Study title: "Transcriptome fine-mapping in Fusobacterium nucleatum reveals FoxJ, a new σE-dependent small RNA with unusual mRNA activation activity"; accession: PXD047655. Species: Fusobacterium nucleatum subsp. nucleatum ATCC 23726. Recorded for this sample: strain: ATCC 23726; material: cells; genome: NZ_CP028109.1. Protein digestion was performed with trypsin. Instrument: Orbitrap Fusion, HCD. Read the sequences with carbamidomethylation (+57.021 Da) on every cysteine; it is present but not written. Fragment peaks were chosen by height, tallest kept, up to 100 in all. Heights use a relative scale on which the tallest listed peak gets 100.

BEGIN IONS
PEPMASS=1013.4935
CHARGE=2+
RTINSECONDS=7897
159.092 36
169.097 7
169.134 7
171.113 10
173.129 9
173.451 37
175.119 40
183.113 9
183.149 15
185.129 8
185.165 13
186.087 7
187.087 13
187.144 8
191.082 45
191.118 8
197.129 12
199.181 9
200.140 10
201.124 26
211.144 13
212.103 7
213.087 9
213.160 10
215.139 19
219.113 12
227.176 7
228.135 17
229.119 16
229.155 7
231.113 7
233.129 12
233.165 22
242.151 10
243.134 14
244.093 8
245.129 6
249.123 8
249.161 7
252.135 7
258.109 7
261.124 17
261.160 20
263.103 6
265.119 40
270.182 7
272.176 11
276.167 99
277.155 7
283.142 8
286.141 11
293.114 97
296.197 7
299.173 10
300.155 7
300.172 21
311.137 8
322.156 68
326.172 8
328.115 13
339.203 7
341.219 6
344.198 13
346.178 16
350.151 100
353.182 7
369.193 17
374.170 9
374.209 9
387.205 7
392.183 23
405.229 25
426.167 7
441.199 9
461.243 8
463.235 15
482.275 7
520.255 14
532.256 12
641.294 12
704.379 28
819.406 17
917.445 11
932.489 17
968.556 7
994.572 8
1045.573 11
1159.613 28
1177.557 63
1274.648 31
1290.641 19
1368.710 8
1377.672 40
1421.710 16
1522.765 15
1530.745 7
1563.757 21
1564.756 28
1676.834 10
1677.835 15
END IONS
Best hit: YWLWSIYPYISYDTR
Reliability: very high
Modified residues: none | Chemical formula: C101H132N20O25 | Calculated mass: 2024.9672 Da | Precursor mass error: +2.6 ppm | Bonds covered: 9 of 14 | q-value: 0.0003 | Measured neutral mass: 2024.972 Da | Residues the ladder does not order: Y1-W2, Y7-P8, Y9-I10, S11-D13
Identified fragments: y(1) = 175.119, y(2) = 276.167, y(5) = 641.294, y(7) = 917.445, y(9) = 1177.557, y(10) = 1290.641, y(11) = 1377.672, y(12) = 1563.757, y(13) = 1676.834, b(2) = 350.151, b(3) = 463.235, y(3)-NH3 = 374.170, a(2) = 322.156, int(LWS-H2O) = 369.193, int(IYP) = 374.209, int(LWS) = 387.205, int(SIYP) = 461.243, Imm-W = 159.092, y(12) isotope = 1564.756, y(13) isotope = 1677.835